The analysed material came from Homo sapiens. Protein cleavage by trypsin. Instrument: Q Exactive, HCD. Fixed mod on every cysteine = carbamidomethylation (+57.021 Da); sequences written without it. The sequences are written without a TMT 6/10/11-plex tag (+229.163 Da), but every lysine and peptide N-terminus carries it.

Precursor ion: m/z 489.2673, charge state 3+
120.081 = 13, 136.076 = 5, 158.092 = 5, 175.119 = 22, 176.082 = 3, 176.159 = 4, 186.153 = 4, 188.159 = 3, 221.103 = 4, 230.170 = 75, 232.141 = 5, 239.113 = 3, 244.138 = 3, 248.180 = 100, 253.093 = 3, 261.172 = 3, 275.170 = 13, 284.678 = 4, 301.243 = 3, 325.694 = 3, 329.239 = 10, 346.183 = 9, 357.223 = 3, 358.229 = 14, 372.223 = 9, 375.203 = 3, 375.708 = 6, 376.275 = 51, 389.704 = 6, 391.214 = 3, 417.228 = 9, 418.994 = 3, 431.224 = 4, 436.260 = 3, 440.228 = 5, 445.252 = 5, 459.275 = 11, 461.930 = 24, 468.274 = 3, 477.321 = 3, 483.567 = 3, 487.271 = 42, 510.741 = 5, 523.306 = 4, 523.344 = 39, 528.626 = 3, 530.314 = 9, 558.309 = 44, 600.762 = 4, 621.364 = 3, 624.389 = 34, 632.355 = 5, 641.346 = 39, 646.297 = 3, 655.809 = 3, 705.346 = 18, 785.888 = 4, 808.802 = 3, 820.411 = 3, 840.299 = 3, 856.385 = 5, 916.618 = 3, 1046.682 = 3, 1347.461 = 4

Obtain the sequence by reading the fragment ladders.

Given a precursor m/z of 489.2673 and a charge of 3+, the neutral mass equals 1464.780 Da.

With water plus a proton (19.018) as the starting point, the y ladder from the C-terminus reads:
y1 376.275: +357.257 = K(+229.16)
y2 523.344: +147.069 = F
y3 624.389: +101.045 = T
Last y -> MH+ (whole peptide): 841.40 = residues not identified by this step

In the b series, reading runs from the N-terminus and begins at a proton (1.007):
b1 358.229: +357.222 = Q with the terminal +229.16
b2 487.271: +129.042 = E
b3 558.309: +71.038 = A
b4 705.346: +147.037 = M(+15.99)

Between the cleavages of b 705.346 and y 624.389, by the precursor mass: 137.06 = H

The peptide comes out as QEAM[+15.9949]HTFK, calculated mass 1464.780 Da.

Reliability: confident
Peak annotations: 120.081 -> immonium F; 230.170 -> cleaved tag; 358.229 -> b1; 372.223 -> y4-H2O++; 376.275 -> y1; 459.275 -> a2; 487.271 -> b2; 523.344 -> y2; 530.314 -> a3; 558.309 -> b3; 624.389 -> y3; 641.346 -> b4-CH4SO; 705.346 -> b4